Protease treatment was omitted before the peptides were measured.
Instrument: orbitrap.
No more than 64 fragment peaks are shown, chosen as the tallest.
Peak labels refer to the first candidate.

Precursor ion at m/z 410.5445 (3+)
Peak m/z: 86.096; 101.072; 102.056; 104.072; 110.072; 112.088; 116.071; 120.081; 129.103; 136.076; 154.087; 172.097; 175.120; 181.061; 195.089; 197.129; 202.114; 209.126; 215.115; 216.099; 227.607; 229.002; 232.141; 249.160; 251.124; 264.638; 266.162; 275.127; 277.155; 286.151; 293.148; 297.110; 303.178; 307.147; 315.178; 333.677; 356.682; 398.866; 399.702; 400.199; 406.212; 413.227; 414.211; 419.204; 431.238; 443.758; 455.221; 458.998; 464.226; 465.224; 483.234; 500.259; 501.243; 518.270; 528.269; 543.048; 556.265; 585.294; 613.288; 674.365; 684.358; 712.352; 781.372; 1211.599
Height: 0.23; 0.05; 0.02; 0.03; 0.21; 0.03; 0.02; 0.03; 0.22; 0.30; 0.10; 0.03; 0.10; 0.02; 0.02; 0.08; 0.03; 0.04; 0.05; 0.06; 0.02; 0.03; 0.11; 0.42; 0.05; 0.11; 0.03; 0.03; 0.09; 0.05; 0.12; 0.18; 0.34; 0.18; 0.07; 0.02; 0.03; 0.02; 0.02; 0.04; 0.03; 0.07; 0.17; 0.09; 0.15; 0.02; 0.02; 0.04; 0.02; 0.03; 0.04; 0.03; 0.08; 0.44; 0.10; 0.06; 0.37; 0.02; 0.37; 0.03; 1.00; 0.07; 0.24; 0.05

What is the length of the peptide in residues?
The peptide has 12 residues.

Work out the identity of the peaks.
684.358 a7+ | 518.270 y5+ | 556.265 b5+ | 613.288 b6+ | 303.178 y3+ | 781.372 b8-H2O+ | 86.096 Imm-L/I | 110.072 Imm-H | 307.147 b6++ | 414.211 y4-NH3+ | 431.238 y4+ | 232.141 y2+ | 175.120 y1+ | 528.269 a5+ | 419.204 b4+ | 501.243 y5-NH3+ | 413.227 y4-H2O+ | 712.352 b7+ | 216.099 int(SQ) | 251.124 y5-NH3++ | 101.072 Imm-Q | 215.115 y2-NH3+ | 286.151 y3-NH3+ | 400.199 b8++ | 406.212 y8++ | 356.682 b7++ | 500.259 y5-H2O+ | 275.127 int(HH) | 674.365 y7+ | 112.088 Imm-R-NH3 | 455.221 b9-H2O++ | 585.294 a6+ | 464.226 b9++ | 195.089 int(HG)

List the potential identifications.
  [-17.0265]-QGLHHGVSQAGR, probability 0.99

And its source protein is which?
Suprabasin (SBSN, Q6UWP8), residues 406 to 417.

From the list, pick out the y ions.
y1, y2, y3, y4, y5, y7 and y8.

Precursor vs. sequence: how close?
The deviation from the calculated m/z of 410.5426 is +4.5 ppm.

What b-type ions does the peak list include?
b4, b5, b6, b7, b8 and b9.